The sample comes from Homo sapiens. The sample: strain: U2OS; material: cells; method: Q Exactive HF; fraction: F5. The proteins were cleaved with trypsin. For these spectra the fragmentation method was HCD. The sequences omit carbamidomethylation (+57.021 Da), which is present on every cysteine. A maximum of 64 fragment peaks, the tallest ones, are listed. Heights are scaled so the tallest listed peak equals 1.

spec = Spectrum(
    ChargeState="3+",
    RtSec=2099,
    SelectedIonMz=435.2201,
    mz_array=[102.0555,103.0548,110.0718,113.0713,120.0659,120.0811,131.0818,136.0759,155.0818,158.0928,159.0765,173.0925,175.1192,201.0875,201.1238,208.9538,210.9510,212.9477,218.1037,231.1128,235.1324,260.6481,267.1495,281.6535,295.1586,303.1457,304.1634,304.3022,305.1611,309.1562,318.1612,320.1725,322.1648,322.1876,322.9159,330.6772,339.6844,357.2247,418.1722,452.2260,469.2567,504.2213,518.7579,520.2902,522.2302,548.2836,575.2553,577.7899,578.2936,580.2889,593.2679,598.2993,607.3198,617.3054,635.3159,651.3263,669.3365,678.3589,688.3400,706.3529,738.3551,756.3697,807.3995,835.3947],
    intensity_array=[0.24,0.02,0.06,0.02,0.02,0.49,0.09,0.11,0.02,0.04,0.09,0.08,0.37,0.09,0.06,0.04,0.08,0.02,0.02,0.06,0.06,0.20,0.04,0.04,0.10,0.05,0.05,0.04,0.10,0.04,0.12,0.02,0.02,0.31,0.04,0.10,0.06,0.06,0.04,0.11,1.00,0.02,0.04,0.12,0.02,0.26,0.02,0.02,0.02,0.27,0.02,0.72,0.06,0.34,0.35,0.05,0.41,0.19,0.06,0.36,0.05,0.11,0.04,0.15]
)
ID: YRDISAEFFR
Conf.: firm
Modifications: none; Formula: C60H86N16O17; Share of listed intensity explained: 85%; Cleavages seen: 8 of 9; From protein: E3 ubiquitin-protein ligase Topors (TOPORS, Q9NS56); Position in protein: 278-287; Species: Homo sapiens; Neutral mass: 1302.638 Da
Interpreted peaks: 469.26 -> y3 | 598.30 -> y4 | 120.08 -> imm. F | 669.34 -> y5 | 175.12 -> y1 | 706.35 -> b6 | 635.32 -> b5 | 617.31 -> b5-18 | 322.19 -> y2 | 580.29 -> y4-18 | 548.28 -> b4 | 102.06 -> imm. E | 678.36 -> a6 | 835.39 -> b7 | 318.16 -> b5^2+ | 520.29 -> a4 | 136.08 -> imm. Y | 452.23 -> y3-17 | 756.37 -> y6 | 305.16 -> y2-17 | 131.08 -> int SA-28 | 201.09 -> int AE | 159.08 -> int SA | 173.09 -> int AE-28 | 235.13 -> y3^2+ | 688.34 -> b6-18 | 201.12 -> int IS | 607.32 -> a5 | 651.33 -> y5-18 | 303.15 -> b2-17 | 738.36 -> y6-18 | 309.16 -> b5-18^2+ | 158.09 -> y1-17 | 418.17 -> b3-17 | 807.40 -> a7 | 320.17 -> b2 | 218.10 -> b3^2+